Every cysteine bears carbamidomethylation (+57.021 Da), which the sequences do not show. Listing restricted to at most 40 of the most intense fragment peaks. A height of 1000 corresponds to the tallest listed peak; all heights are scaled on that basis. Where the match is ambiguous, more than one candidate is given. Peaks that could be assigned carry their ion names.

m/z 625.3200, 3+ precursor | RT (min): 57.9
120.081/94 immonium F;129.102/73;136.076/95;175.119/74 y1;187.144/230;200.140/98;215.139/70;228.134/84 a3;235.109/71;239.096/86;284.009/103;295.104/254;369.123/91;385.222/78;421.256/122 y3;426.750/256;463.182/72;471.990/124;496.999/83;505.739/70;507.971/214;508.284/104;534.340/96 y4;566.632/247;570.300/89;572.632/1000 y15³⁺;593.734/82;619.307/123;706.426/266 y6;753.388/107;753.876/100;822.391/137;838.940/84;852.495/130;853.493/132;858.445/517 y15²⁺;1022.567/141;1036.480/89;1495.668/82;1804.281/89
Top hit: GTPLSDHEALM(+15.99)ATLFVR
Confidence in the match: probable, 90%
PTMs: oxidation on M11; Monoisotopic mass: 1872.9404 Da; Taxon: Homo sapiens; Neutral mass: 1872.938 Da; Residues the ladder does not order: G1-T2, P3-M11, A12-T13, F15-V16

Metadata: The biological source of the sample is Homo sapiens. Digested with trypsin. How were the ions fragmented? By HCD.